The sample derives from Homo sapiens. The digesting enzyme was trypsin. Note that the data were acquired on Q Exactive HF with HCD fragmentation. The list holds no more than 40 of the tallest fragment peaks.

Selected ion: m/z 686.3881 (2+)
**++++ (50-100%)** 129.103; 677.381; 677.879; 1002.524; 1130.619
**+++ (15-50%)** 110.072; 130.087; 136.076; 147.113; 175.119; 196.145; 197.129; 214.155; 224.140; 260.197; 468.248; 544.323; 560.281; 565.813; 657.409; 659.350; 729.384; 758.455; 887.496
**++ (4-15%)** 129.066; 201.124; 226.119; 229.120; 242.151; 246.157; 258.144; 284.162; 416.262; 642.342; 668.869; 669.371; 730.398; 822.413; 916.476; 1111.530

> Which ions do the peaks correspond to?
y1 at 175.119, y4 at 416.262, y5 at 544.323, y6 at 657.409, y7 at 758.455, y8 at 887.496, y9 at 1002.524, y10 at 1130.619, y10++ at 565.813, b2 at 242.151, b2-H2O at 224.140, b4-NH3 at 468.248, a2 at 214.155, parent-H2O++ at 677.381, parent-H2O++ M+1 at 677.879

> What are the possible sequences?
QIKDETLQAAVR (90%)

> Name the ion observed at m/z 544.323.
The ion y5 gives the peak at m/z 544.323; it corresponds to the last 5 residues (QAAVR), charge 1+.

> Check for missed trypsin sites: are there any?
Total missed: 1 (after K3).

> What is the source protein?
Calcium-independent phospholipase A2-gamma (PNPLA8, Q9NP80), residues 414 to 425.